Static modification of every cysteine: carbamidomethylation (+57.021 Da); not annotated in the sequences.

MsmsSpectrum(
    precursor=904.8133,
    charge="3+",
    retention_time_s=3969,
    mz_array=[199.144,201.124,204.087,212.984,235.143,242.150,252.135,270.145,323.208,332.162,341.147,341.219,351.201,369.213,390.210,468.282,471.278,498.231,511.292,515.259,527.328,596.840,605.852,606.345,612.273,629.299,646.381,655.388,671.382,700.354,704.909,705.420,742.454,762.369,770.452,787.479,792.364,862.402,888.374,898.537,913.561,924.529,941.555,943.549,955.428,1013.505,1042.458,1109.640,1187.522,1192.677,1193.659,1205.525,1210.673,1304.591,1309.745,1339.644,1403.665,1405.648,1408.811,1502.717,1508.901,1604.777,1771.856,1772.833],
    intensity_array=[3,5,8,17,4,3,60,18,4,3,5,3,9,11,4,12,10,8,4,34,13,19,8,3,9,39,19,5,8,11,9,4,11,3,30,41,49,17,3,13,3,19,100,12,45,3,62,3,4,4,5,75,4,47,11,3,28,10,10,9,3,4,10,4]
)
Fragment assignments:
515.259,y4
629.299,y5 +N
792.364,y6 +Y
955.428,y7 +Y
1042.458,y8 +S
1205.525,y9 +Y
1304.591,y10 +V
1403.665,y11 +V
1502.717,y12 +V
1771.856,y15 +PAT
527.328,b5
671.382,b7 +SG
770.452,b8 +V
941.555,b9 +K[+43.0058]
471.278,b9++
1109.640,b11 +PA
1210.673,b12 +T
605.852,b12++
1309.745,b13 +V
655.388,b13++
1408.811,b14 +V
704.909,b14++
498.231,y4-NH3
612.273,y5-NH3
1187.522,y9-H2O
924.529,b9-NH3
511.292,b10-NH3++
1192.677,b12-H2O
1193.659,b12-NH3
596.840,b12-H2O++
646.381,b13-H2O++
742.454,a8
913.561,a9
199.144,internal VV
201.124,internal IS
252.135,internal PAT-H2O
270.145,internal PAT
341.147,internal PNE
369.213,internal PATV
468.282,internal PATVV
Peptide matches:
  RISAVSGVK[+43.0058]PATVVVYSYYNPNER, strong
Modified residues: carbamylation on K9; Monoisotopic mass: 2711.4031 Da; Explained intensity: 81%; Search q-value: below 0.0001; From protein: Alpha-macroglobulin receptor-binding domain-containing protein (DPMN_108714, A0A9D4K9B6); Residues: 271-294; Taxon: Dreissena polymorpha; Neutral mass: 2711.418 Da; Order not fixed by the main ion series: R1-V5, S6-G7, P10-A11, P21-R24

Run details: The sample under study is from Dreissena polymorpha. Cleavage enzyme: trypsin. MS used: Q Exactive HF.